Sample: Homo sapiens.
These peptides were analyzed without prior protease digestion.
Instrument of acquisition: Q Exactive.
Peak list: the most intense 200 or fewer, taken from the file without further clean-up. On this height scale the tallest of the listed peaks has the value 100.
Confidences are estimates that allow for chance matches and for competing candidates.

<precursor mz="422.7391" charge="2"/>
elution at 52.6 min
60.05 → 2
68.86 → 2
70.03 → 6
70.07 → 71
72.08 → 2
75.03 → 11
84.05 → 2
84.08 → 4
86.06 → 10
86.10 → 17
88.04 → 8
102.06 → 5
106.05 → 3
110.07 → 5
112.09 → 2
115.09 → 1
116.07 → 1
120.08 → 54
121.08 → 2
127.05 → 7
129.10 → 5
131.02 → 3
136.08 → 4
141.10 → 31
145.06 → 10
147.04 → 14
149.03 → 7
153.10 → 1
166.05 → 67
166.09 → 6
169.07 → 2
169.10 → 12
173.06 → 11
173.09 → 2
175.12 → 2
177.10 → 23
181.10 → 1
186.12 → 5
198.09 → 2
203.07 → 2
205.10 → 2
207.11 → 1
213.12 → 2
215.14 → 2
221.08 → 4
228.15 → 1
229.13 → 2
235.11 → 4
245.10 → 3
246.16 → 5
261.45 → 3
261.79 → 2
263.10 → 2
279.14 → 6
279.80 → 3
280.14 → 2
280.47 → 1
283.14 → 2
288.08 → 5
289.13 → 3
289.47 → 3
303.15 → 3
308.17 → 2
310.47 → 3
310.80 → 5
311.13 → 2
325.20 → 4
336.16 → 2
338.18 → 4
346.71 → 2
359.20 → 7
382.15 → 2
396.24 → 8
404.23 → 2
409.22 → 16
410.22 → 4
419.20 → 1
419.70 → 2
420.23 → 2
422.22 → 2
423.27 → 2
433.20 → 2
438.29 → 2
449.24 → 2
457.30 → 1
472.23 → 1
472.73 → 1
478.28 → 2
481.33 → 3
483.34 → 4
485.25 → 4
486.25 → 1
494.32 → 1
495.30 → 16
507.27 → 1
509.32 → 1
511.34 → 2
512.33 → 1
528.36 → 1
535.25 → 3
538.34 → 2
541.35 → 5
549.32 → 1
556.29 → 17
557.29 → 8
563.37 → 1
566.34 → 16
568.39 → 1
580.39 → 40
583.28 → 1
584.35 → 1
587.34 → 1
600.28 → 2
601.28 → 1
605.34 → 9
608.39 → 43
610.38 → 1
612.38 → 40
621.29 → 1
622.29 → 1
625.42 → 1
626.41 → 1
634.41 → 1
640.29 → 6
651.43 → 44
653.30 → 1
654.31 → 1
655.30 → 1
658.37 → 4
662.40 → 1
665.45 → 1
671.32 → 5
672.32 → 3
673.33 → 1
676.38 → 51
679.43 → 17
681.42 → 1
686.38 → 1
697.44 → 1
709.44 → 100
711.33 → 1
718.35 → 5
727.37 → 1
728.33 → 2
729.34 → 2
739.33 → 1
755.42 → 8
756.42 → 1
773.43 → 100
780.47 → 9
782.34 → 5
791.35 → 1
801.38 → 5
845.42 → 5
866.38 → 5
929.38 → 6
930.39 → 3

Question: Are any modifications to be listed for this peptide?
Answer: Yes. Modification list: oxidation on M8.

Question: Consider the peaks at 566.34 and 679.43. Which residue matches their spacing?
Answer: Taking the difference yields 113.09, in agreement with leucine or isoleucine (L/I), residue mass 113.08.

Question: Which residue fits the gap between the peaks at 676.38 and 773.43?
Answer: That is a gap of 97.05, so it matches proline (P) (residue mass 97.05).

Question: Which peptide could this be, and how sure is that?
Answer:
1) APARLGIM(ox) (confidence 0.99)

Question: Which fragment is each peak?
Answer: y7 (773.43) | y7-CH4SO (709.44) | imm(P) (70.07) | y1 (166.05) | y6 (676.38) | a7 (651.43) | internal-PARLGI (608.39) | y6-CH4SO (612.38) | a2 (141.10) | b7 (679.43) | imm(L/I) (86.10) | internal-PARLG (495.30) | b6 (566.34) | b2 (169.10) | y5 (605.34) | b4 (396.24) | y2 (279.14) | y5-CH4SO (541.35) | b5-H2O^2 (246.16) | y1-CH4SO (102.06) | internal-PAR (325.20) | a5 (481.33) | y3 (336.16) | imm(R-NH3) (112.09) | y4 (449.24) | a6 (538.34) | y2-CH4SO (215.14) | internal-PARL (438.29) | b5 (509.32) | b6-NH3 (549.32) | b7-NH3 (662.40)

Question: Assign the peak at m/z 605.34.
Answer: m/z 605.34 corresponds to y5, i.e. the last 5 residues (RLGIM), charge 1+.